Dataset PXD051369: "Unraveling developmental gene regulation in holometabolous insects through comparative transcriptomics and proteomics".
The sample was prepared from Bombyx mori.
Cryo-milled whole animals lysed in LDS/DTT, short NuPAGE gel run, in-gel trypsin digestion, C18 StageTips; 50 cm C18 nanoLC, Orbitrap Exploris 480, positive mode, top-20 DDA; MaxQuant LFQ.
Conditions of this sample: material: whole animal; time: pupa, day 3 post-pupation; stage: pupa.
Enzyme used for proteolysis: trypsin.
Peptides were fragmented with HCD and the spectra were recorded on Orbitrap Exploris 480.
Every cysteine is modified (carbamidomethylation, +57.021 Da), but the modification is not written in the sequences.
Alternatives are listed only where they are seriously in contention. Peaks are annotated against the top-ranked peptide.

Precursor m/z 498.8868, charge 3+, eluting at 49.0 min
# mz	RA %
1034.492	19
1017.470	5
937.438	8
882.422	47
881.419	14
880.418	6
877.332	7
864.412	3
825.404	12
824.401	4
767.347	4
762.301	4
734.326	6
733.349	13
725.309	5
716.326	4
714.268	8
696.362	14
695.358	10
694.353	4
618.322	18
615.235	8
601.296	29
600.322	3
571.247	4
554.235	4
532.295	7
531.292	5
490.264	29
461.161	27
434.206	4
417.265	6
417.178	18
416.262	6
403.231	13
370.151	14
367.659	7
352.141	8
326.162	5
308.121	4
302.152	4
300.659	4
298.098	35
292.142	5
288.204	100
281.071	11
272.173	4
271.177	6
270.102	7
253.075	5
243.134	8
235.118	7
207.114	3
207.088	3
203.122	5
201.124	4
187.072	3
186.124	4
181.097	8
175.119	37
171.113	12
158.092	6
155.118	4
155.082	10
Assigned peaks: y1 +R = 175.12, y2 +L = 288.20, y3 +D = 403.23, y4 +S = 490.26, y5 +Q = 618.32, y6 +D = 733.35, y7 +F = 880.42, y8 +G = 937.44, y9 +P = 1034.49, b3 +YCH = 461.16, b5 +PG = 615.24, b5++ = 308.12, b6 +F = 762.30, b7 +D = 877.33, y1-NH3 = 158.09, y2-NH3 = 271.18, y5-NH3 = 601.30, y5-H2O++ = 300.66, y6-NH3 = 716.33, y9-NH3 = 1017.47, PG internal = 155.08, HP internal = 235.12, CH-CO internal = 270.10, HPG internal = 292.14, CH internal = 298.10, PGF internal = 302.15, PGFD internal = 417.18
Putative peptide: YCHPGFDQSDLR
Assignment confidence: 99%
Chemical formula: C64H91N19O21S
Mass error: +1.9 ppm
Bond coverage: 9 of 11
Measured neutral mass: 1493.639 Da
Order not shown by the fragments: Y1-H3